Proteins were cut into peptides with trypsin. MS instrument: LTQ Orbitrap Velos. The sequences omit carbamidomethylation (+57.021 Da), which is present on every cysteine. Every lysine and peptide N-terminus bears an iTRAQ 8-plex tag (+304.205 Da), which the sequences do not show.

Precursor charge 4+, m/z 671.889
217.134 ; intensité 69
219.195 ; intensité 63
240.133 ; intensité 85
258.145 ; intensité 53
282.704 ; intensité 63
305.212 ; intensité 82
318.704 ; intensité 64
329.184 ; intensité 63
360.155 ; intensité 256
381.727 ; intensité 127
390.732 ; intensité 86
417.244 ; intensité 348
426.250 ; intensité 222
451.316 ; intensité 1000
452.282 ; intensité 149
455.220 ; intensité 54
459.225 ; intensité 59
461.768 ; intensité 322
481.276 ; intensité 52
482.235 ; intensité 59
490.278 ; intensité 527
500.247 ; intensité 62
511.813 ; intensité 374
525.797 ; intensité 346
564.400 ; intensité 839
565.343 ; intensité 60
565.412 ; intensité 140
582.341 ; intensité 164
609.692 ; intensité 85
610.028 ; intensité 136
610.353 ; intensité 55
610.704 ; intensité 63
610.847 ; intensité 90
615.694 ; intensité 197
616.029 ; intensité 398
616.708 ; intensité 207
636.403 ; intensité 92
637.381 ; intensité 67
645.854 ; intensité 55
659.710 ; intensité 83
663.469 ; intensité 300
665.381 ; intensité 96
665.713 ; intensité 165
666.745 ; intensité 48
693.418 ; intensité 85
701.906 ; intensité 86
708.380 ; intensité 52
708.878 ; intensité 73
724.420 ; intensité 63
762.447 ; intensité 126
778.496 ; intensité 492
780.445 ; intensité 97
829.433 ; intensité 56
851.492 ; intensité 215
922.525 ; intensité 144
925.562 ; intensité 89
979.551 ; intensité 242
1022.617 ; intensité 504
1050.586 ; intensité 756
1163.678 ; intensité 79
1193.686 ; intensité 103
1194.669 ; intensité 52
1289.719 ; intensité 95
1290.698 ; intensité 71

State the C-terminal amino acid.
The residue is lysine (K).

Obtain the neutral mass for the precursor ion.
The value is 2683.527 Da, the product of (m/z − 1.00728) and 4.

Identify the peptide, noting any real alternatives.
FLAGSAAGAIGSIAGNPFDVLK
P(correct): 99%

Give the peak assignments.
[(451.316, "y1"), (564.400, "y2"), (282.704, "y2++"), (663.469, "y3"), (778.496, "y4"), (925.562, "y5"), (1022.617, "y6"), (511.813, "y6++"), (1193.686, "y8"), (452.282, "b1"), (636.403, "b3"), (693.418, "b4"), (780.445, "b5"), (851.492, "b6"), (922.525, "b7"), (979.551, "b8"), (1050.586, "b9"), (1163.678, "b10"), (762.447, "b5-H2O"), (1289.719, "b12-H2O"), (240.133, "int. IGS-H2O"), (258.145, "int. IGS"), (329.184, "int. LAGS"), (360.155, "int. PFD"), (459.225, "int. PFDV"), (305.212, "tag ion")]

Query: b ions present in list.
b1, b3, b4, b5, b6, b7, b8, b9 and b10.

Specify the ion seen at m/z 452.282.
The peak at m/z 452.282 is the ion b1, which here means the first residue (F), charge 1+.

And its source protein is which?
Uncharacterized protein (PTTT1_LOCUS12726, A0A8J9S1X8), residues 73 to 94.

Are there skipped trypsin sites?
There are none.